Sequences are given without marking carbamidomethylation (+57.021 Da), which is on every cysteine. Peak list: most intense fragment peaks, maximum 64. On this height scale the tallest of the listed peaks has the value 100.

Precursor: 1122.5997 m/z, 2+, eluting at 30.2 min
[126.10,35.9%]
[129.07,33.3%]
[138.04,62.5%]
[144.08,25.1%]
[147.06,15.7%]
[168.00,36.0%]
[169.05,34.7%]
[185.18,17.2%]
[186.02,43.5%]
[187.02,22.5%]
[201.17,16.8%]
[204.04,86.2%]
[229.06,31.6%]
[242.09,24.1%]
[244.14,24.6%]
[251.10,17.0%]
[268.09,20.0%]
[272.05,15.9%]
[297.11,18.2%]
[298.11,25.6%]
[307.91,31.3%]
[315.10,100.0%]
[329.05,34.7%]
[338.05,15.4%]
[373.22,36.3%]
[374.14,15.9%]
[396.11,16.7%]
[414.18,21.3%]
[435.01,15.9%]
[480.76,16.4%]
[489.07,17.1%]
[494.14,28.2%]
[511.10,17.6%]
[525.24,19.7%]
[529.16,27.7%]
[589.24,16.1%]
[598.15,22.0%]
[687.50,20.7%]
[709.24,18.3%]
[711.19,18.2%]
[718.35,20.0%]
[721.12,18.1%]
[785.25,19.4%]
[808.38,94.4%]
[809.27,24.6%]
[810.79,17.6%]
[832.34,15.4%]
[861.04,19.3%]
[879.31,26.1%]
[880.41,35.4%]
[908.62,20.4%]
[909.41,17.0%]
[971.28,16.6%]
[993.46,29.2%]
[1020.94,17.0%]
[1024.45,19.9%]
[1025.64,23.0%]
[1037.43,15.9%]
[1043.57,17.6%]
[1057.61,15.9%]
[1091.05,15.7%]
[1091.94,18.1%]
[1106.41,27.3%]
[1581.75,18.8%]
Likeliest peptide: LSAEQPTYFTLNAPPSLVPAK
Confidence: confident
Mods: none; Chemical formula: C104H162N24O31; Calculated monoisotopic mass: 2243.1838 Da; Mass error: +0.5 ppm; Bonds covered: 10 of 20; Measured neutral mass: 2243.185 Da
Annotation: 315.10 [y3] | 808.38 [y8] | 129.07 [y1-H2O] | 993.46 [y10] | 529.16 [b5] | 879.31 [y9] | 298.11 [y3-NH3] | 244.14 [a3] | 809.27 [y8 13C] | 598.15 [a6] | 414.18 [y4] | 709.24 [b7-H2O] | 297.11 [y3-H2O] | 511.10 [b5-H2O] | 201.17 [b2] | 396.11 [y4-H2O] | 1037.43 [b9] | 272.05 [b3] | 147.06 [y1]

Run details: The study covers Drosophila melanogaster and Homo sapiens. Cleavage enzyme: trypsin. Source instrument: Orbitrap Fusion. The fragment scans are low resolution (about ±0.5 m/z).